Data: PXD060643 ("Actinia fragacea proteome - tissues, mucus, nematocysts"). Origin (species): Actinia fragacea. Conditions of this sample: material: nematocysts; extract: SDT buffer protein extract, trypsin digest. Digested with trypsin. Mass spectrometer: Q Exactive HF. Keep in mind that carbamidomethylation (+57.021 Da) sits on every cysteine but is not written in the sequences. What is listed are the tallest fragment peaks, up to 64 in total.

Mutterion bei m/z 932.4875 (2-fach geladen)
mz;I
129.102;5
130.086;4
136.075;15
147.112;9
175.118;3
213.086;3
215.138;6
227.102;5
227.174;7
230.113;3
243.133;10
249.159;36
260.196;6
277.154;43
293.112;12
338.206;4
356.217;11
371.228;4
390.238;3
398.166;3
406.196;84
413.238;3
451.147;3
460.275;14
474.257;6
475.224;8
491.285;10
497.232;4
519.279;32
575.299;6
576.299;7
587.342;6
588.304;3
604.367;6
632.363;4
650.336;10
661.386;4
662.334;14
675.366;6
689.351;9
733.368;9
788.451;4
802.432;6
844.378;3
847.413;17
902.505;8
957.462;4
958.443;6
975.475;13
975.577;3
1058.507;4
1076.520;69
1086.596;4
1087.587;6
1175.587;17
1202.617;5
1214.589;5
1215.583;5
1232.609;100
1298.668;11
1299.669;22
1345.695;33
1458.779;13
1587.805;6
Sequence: LYELLGVTQNASDAEIK - 99%
Elemental formula: C82H134N20O29
Precursor error: -1.1 ppm
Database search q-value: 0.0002
Order taken from the database: L1-Y2, A14-E15
Assignments:
ion	m/z
y1	147.11
y2	260.20
y4	460.28
y5	575.30
y6	662.33
y7	733.37
y8	847.41
y9	975.48
y10	1076.52
y11	1175.59
y12	1232.61
y13	1345.70
y14	1458.78
y15	1587.81
b2	277.15
b3	406.20
b4	519.28
b5	632.36
b7	788.45
y1-H2O	129.10
y1-NH3	130.09
y3-H2O	371.23
y9-H2O	957.46
y9-NH3	958.44
y10-H2O	1058.51
y12-H2O	1214.59
y12-NH3	1215.58
a2	249.16
a4	491.29
a5	604.37
internal EL-CO	215.14
internal LL	227.17
internal TQ	230.11
internal EL	243.13
internal YE	293.11
internal ELL-H2O	338.21
internal ELL	356.22
internal ELLG	413.24
Y immonium	136.08